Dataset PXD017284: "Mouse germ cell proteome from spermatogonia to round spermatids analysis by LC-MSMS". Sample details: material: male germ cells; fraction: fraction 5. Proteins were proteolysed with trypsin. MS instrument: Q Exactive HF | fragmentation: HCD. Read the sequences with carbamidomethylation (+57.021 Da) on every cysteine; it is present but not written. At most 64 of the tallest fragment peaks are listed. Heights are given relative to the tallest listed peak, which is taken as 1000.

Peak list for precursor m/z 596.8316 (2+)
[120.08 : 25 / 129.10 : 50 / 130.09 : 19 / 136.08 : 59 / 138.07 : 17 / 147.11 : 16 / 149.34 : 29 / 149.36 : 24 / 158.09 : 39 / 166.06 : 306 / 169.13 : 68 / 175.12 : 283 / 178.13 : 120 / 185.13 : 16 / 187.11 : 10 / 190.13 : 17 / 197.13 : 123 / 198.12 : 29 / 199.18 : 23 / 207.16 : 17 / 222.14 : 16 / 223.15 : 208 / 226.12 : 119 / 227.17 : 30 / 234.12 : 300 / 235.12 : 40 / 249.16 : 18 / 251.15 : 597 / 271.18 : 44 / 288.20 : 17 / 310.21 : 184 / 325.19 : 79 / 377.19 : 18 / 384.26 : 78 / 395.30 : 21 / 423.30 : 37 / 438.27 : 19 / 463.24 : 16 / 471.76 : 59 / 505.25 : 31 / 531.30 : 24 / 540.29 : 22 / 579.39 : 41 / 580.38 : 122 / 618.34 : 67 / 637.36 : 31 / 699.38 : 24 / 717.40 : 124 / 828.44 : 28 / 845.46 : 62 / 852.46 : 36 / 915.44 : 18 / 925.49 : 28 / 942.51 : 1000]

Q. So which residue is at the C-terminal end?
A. Residue: arginine (R).

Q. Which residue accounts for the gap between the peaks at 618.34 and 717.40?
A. A residue mass of 99.07, that of valine (V), matches the observed gap of 99.06.

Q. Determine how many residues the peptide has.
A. Number of residues: 10.

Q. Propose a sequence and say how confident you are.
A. LHPQVLQAMR [confident, 99%]

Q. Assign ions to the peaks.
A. 942.51 = y8; 251.15 = b2; 175.12 = y1; 223.15 = a2; 717.40 = y6; 226.12 = internal-PQ; 325.19 = internal-PQV; 618.34 = y5; 845.46 = y7; 471.76 = y8^2; 235.12 = internal-HP; 158.09 = y1-NH3; 505.25 = y4; 637.36 = internal-PQVLQA; 198.12 = internal-PQ-CO; 925.49 = y8-NH3; 828.44 = y7-NH3; 540.29 = y9^2; 438.27 = internal-PQVL; 377.19 = y3; 463.24 = y8-NH3^2